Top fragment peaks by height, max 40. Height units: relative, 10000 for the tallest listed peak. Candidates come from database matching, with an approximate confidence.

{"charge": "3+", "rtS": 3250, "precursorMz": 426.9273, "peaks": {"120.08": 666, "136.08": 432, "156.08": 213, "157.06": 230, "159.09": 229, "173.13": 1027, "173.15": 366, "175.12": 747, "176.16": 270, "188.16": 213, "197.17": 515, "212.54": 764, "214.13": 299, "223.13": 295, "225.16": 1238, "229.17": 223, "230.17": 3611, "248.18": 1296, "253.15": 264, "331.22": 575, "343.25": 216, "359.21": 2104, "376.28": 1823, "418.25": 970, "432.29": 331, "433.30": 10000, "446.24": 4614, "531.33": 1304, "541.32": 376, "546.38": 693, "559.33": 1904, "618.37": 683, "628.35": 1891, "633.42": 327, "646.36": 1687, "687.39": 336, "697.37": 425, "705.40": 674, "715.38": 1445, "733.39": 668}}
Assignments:
376.28	y(1)
433.30	y(2)
546.38	y(3)
633.42	y(4)
359.21	b(1)
446.24	b(2)
559.33	b(3)
646.36	b(4)
733.39	b(5)
541.32	b(3)-H2O
628.35	b(4)-H2O
715.38	b(5)-H2O
331.22	a(1)
418.25	a(2)
531.33	a(3)
618.37	a(4)
705.40	a(5)
230.17	tag ion
Putative peptide: (tmt)-ESLSSIGK(tmt) (confidence 99%)
PTMs: a TMT 6/10/11-plex tag on the N-terminus and a TMT 6/10/11-plex tag on K8 | Formula: C50[13C]8H101N11[15N]2O18 | Calculated mass: 1277.7597 Da | Matched intensity: 77% | Bonds covered: 7 of 7 | Taxon: Mus musculus | Order taken from the database: none

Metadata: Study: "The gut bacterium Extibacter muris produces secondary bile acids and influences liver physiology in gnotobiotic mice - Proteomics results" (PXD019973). Derived from Mus musculus. Conditions of this sample: material: liver. Digestion enzyme: trypsin. Acquisition instrument: Q Exactive HF.